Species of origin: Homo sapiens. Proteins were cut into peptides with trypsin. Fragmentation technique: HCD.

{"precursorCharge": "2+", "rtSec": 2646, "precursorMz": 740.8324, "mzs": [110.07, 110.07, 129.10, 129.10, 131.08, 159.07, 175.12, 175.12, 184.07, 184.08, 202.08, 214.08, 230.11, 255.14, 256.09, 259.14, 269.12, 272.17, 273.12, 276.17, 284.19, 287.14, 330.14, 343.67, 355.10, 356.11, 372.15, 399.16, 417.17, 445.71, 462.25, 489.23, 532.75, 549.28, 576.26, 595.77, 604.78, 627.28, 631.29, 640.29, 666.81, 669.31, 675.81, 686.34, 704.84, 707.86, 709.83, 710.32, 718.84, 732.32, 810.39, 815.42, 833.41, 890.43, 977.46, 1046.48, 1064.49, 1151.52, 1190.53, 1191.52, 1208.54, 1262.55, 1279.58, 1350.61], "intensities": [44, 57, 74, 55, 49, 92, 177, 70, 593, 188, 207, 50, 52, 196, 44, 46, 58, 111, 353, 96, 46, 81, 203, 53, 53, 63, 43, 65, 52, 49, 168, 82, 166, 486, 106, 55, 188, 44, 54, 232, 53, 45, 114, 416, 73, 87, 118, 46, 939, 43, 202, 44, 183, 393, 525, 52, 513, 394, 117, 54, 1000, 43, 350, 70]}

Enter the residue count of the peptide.
The peptide is 14 residues long.

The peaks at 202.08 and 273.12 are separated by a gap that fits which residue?
Here the gap is 71.04, a match for alanine (A) with its residue mass of 71.04.

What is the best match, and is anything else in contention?
(+43.01)-SAAGSSSGFHSWTR
Match probability: 99%

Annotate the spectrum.
110.07  imm. H
175.12  y1+
184.07  b2-H2O+
202.08  b2+
259.14  y2-NH3+
273.12  b3+
276.17  y2+
287.14  internal-AAGS
330.14  b4+
399.16  b5-H2O+
417.17  b5+
445.71  y7++
462.25  y3+
489.23  y8++
532.75  y9++
549.28  y4+
595.77  y11-H2O++
604.78  y11++
631.29  y12-H2O++
640.29  y12++
666.81  y13-H2O++
669.31  y5-NH3+
675.81  y13++
686.34  y5+
732.32  prec-NH3++
833.41  y6+
890.43  y7+
977.46  y8+
1046.48  y9-H2O+
1064.49  y9+
1151.52  y10+
1190.53  y11-H2O+
1191.52  y11-NH3+
1208.54  y11+
1262.55  y12-NH3+
1279.58  y12+
1350.61  y13+

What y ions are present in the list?
y1, y2, y3, y4, y5, y6, y7, y8, y9, y10, y11, y12 and y13.